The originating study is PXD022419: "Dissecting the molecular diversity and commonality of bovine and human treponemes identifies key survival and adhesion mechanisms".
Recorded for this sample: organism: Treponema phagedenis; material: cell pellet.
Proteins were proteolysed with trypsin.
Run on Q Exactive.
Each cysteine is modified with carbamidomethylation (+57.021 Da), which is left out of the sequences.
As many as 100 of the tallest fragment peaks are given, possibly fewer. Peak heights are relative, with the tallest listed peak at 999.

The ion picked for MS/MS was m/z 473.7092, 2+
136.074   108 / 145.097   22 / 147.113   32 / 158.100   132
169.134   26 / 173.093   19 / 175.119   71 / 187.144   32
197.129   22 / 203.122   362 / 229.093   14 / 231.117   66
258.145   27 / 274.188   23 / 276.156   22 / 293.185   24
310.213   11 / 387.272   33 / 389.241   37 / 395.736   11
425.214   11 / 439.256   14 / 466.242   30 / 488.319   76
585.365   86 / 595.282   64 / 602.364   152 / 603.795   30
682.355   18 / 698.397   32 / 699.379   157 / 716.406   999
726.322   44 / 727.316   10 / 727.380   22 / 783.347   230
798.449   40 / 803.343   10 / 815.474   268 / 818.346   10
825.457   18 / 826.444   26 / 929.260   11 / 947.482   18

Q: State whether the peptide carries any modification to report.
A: No reportable modification.

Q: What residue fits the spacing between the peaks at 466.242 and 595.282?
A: The residue mass of glutamate (E) is 129.043, which matches the gap of 129.040.

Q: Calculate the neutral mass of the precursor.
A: Multiplying (m/z − 1.00728) by 2 gives a neutral mass of 945.404 Da.

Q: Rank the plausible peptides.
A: YGMEYQR - 99%

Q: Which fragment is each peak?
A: y1 at 175.119 | y3 at 466.242 | y4 at 595.282 | y5 at 726.322 | y6 at 783.347 | Imm-Y at 136.074
Apparently also in the isolation window: MVNNTLVR, 2+, precursor 473.76. Ions: b2 at 231.117 | y2 at 274.188 | y3 at 387.272 | y4 at 488.319 | y5 at 602.364 | y6 at 716.406 | y7 at 815.474